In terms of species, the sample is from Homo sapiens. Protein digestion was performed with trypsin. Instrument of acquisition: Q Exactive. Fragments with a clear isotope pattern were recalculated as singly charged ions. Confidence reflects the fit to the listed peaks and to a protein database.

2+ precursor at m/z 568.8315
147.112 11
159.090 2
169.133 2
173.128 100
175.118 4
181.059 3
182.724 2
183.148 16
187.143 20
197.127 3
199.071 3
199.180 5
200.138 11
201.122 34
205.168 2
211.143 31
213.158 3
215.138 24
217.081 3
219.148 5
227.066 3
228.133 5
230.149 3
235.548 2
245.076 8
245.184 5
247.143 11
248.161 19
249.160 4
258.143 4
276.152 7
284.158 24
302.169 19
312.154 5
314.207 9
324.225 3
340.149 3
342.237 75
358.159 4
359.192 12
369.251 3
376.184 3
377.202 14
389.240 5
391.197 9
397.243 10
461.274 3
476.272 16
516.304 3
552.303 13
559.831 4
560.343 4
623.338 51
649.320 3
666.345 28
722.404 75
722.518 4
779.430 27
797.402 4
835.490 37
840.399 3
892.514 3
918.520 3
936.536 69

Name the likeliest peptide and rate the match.
1. SLTLVFVETK (near certain)

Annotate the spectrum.
* 147.112 = y1
* 248.161 = y2
* 377.202 = y3
* 476.272 = y4
* 623.338 = y5
* 722.404 = y6
* 835.490 = y7
* 936.536 = y8
* 201.122 = b2
* 302.169 = b3
* 230.149 = y2-H2O
* 359.192 = y3-H2O
* 918.520 = y8-H2O
* 516.304 = y9-H2O++
* 284.158 = b3-H2O
* 397.243 = b4-H2O
* 173.128 = a2
* 187.143 = internal LT-CO
* 197.127 = internal LT-H2O
* 213.158 = internal LV
* 215.138 = internal LT
* 219.148 = internal VF-CO
* 247.143 = internal VF
* 314.207 = internal TLV
* 376.184 = internal FVE
* 461.274 = internal TLVF

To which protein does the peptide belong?
ATP-dependent RNA helicase DDX3X (DDX3X, O00571), residues 442 to 451 (shared; other genes: 1).

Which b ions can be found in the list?
b2 and b3.